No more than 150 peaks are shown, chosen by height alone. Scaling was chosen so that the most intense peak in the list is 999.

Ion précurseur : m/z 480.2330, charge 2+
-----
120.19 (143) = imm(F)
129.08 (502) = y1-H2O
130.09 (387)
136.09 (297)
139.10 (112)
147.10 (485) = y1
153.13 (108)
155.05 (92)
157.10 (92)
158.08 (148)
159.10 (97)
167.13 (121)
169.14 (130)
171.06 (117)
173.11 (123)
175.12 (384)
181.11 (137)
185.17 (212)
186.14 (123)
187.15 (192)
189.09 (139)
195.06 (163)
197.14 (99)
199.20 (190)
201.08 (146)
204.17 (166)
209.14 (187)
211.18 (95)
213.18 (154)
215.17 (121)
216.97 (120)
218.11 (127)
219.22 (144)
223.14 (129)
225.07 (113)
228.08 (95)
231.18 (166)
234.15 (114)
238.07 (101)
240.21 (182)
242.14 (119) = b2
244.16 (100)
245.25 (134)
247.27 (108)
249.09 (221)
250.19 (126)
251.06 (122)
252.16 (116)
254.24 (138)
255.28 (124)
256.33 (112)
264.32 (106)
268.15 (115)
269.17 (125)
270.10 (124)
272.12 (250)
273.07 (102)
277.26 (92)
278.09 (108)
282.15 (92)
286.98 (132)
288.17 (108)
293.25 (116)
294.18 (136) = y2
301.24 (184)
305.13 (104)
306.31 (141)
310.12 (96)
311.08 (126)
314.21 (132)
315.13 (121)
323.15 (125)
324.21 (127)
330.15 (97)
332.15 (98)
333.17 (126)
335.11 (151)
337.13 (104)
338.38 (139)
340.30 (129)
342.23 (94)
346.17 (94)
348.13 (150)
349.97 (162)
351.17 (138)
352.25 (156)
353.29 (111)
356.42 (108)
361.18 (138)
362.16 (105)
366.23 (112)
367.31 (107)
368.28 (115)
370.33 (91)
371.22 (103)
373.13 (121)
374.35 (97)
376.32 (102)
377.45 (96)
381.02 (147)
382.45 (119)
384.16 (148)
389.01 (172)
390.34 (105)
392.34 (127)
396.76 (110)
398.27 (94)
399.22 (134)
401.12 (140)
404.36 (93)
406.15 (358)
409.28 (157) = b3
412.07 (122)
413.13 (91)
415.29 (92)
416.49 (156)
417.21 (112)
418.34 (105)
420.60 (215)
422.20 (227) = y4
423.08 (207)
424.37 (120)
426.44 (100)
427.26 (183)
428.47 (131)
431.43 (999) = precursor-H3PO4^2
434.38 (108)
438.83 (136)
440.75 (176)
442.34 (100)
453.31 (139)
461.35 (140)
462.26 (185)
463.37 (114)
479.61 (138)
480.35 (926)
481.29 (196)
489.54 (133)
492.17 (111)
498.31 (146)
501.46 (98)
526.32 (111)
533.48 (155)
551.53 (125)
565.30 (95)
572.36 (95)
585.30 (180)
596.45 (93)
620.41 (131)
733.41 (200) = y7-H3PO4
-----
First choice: KLS(+79.97)EAGFK
ID confidence: high
Mods: phosphorylation on S3; Elemental formula: C40H67N10O15P; Theoretical neutral mass: 958.4525 Da; Error: -1.1 ppm; Backbone bonds with an ion: 5 of 7; Order not shown by the fragments: K1-L2, A5-G6

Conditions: Sample from Mus musculus. Instrument: Orbitrap Fusion Lumos. Expect fragment mass errors of up to 0.5 m/z.